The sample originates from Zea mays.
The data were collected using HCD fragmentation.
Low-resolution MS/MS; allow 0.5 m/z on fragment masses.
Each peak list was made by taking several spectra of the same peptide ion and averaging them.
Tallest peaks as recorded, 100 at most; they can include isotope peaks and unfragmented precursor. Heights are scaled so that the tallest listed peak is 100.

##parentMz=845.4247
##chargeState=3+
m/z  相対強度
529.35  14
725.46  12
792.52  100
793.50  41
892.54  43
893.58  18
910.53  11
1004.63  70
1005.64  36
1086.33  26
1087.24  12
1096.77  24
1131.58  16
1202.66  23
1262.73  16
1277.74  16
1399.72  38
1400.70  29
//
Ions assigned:
792.52  y(8)
1004.63  y(10) +IV
1086.33  y(21)^2
1131.58  b(9)
1202.66  b(10) +A
1399.72  b(13)-18
793.50  y(8) 13C
1005.64  y(10) 13C
1400.70  b(13)-18 13C
Ranked matches:
* SYIETVWDHAAGSIIVTEAGGMVK	0.60
* something unlisted	0.40